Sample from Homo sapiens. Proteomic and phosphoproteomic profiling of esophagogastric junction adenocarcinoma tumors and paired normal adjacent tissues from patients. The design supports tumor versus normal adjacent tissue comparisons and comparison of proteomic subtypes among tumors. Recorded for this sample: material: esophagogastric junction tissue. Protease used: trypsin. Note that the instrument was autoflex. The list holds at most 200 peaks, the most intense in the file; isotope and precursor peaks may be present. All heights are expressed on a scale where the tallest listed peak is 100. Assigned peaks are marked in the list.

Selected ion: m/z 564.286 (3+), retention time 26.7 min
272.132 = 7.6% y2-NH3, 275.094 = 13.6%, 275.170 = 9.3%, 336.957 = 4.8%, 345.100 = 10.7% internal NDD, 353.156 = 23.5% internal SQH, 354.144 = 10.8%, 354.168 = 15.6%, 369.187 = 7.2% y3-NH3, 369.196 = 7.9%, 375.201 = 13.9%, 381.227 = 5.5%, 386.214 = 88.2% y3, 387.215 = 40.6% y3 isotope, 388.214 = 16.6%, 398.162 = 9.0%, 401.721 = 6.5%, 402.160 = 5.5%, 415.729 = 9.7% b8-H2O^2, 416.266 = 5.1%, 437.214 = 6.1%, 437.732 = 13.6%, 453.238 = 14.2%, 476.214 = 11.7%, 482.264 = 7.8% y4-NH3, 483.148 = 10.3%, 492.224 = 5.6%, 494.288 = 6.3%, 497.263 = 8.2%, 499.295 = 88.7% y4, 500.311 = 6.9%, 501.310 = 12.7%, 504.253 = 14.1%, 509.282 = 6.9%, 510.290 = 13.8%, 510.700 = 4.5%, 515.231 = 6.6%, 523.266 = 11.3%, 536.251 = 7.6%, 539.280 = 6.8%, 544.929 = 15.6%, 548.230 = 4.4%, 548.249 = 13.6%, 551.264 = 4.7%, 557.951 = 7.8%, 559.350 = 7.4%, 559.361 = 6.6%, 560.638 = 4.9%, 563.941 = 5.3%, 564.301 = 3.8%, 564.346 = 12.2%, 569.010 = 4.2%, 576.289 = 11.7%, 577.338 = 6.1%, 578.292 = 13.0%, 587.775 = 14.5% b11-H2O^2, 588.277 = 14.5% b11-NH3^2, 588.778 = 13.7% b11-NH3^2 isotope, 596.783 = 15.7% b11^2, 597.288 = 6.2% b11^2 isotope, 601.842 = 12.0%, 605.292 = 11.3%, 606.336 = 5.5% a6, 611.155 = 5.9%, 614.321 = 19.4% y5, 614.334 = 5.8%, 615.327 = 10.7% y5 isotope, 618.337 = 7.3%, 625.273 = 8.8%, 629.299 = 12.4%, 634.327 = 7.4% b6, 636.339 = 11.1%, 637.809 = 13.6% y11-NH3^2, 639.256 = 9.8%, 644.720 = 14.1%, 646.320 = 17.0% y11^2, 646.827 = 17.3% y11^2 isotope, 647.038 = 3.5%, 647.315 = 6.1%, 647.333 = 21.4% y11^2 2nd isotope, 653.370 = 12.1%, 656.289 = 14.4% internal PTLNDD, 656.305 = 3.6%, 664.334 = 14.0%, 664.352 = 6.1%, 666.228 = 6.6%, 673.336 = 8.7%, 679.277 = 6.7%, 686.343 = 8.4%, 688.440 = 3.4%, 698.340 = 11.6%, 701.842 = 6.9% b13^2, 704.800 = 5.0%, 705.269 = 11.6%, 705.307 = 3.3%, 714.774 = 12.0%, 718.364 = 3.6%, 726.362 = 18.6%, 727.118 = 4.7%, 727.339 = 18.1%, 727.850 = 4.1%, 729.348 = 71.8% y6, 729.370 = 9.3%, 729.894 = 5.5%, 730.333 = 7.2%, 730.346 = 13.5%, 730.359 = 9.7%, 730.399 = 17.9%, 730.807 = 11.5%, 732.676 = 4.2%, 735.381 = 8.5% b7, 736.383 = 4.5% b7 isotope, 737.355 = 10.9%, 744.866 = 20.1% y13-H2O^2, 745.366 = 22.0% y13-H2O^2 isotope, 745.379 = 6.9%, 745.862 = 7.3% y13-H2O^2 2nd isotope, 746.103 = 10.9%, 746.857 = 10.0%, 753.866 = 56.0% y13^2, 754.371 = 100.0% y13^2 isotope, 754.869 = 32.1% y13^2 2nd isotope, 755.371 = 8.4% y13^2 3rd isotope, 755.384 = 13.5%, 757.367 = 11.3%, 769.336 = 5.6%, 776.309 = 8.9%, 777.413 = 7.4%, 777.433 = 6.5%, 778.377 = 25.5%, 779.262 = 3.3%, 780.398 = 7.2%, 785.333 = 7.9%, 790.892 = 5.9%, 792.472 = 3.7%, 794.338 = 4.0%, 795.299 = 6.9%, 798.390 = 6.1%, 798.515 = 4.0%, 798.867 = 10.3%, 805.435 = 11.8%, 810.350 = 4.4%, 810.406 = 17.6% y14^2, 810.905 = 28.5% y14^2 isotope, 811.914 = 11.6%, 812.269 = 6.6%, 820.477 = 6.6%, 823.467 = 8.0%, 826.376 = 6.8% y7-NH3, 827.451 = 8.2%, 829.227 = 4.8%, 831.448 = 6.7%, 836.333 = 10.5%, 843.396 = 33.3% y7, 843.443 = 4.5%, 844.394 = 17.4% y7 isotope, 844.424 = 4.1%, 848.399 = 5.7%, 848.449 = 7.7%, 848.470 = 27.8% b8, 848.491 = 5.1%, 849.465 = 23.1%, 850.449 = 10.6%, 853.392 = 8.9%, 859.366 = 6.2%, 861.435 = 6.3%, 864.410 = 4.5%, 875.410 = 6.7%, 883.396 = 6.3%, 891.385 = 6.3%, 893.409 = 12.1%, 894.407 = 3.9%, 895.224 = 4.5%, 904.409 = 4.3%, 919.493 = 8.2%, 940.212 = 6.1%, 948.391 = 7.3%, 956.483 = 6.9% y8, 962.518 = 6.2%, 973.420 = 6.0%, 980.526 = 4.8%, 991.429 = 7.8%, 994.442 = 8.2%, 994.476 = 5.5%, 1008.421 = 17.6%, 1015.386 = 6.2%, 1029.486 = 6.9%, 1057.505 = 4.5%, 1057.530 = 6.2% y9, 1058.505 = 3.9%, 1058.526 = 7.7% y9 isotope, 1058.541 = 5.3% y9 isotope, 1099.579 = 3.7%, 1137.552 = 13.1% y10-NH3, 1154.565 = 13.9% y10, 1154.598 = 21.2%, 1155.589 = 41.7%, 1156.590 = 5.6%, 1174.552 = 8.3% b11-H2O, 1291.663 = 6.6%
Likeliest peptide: ALSQHPTLNDDLPNR
P(correct): 99%
Calculated mass: 1689.8434 Da | Explained intensity: 43% | Backbone bonds with an ion: 12 of 14 | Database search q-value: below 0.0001 | Protein match: Flavin-containing monooxygenase 5 (FMO5, P49326) | Protein positions: 278-292 | Protein's organism: Homo sapiens | Residues the ladder does not order: S3-Q4, N14-R15